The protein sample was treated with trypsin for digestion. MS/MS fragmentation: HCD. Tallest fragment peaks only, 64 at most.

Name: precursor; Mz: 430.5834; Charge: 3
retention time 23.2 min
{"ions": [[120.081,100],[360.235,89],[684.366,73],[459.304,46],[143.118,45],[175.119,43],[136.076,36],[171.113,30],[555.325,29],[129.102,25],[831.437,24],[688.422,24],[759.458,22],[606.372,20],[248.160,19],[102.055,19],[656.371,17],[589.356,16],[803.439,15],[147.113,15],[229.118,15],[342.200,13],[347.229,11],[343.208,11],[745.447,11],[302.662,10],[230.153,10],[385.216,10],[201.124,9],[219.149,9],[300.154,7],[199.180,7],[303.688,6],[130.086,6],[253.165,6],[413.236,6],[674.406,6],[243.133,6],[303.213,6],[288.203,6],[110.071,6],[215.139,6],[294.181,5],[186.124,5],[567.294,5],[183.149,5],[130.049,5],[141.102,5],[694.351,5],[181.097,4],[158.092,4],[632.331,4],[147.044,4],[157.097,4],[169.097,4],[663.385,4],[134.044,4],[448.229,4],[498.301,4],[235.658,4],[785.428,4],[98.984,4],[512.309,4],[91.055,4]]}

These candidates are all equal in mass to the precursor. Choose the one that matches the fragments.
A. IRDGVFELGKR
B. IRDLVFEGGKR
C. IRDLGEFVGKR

Choose C, IRDLGEFVGKR. Matched b and y ions stand at 4 for A, 5 for B and 12 for C.

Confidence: 0.99
Peak assignments: 102.06: imm. E, 120.08: imm. F, 129.10: internal-VG-CO, 157.10: internal-VG, 158.09: y1-NH3, 175.12: y1, 186.12: internal-GK, 201.12: internal-DL-CO, 229.12: internal-DL, 230.15: y4(2+), 253.17: b2-NH3, 300.15: internal-LGE, 303.21: y2, 303.69: y5(2+), 343.21: y3-NH3, 360.24: y3, 385.22: b3, 459.30: y4, 498.30: b4, 555.33: b5, 606.37: y5, 656.37: a6, 684.37: b6, 803.44: a7, 831.44: b7
Probably co-isolated: VAVELVTK, 2+, precursor 429.77. Ions: 147.11: y1, 171.11: b2, 248.16: y2, 347.23: y3, 512.31: b5, 589.36: y5, 688.42: y6, 759.46: y7